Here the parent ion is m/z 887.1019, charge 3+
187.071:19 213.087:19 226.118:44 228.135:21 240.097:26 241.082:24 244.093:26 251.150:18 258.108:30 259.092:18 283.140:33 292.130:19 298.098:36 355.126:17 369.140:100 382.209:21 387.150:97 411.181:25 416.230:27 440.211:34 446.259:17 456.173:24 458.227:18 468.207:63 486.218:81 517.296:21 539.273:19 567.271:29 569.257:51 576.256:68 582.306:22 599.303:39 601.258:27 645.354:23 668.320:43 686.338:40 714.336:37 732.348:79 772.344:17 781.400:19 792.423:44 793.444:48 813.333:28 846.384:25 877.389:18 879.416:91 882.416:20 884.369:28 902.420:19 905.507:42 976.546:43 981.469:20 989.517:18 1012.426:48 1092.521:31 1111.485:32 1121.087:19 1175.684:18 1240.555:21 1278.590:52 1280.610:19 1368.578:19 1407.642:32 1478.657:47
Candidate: EEQVISLGPQVAEGENVFGVC(+57.02)HIF at M+1 (fairly high)
Calculated monoisotopic mass: 2657.2796 Da
Cleavages seen: 13 of 23
From protein: Small ribosomal subunit protein uS11 (RPS14, P62263)
Protein's organism: Homo sapiens
Observed mass: 2658.284 Da (M+1 peak)
Residues whose order the peaks leave open: L7-V11, G14-E15, N16-V17, G19-V20, H22-F24
Fragment matches: int(EG) (187.071) | int(PQ) (226.118) | int(QV) (228.135) | int(EQ-H2O) (240.097) | b2-H2O (241.082) | int(EN) (244.093) | int(HI) (251.150) | int(EQ) (258.108) | b2 (259.092) | int(GPQ) (283.140) | int(C(+57.02)H) (298.098) | b3-H2O (369.140) | int(GPQV) (382.209) | b3 (387.150) | int(C(+57.02)HI) (411.181) | y3 (416.230) | y7 2+ (440.211) | b4-H2O (468.207) | b4 (486.218) | y4 (576.256) | b5 (599.303) | b6-H2O (668.320) | b6 (686.338) | y6 (732.348) | b7-H2O (781.400) | y7 (879.416) | y9 (1092.521) | y11 (1278.590) | y12 (1407.642) | y13 (1478.657)

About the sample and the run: The sample material stems from Homo sapiens. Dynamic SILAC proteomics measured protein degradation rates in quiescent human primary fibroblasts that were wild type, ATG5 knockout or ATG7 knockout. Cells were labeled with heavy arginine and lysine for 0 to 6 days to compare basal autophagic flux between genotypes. Sample details: strain: HCA2-hTert; material: primary fibroblasts; genotype: ATG5 knockout; treatment: heavy SILAC labeling (13C6 Arg, 13C6 Lys); time: 4 days of labeling; medium: SILAC MEM with 15% dialyzed FBS; setting: confluent quiescent culture; fraction: 4. For these spectra the fragmentation method was HCD.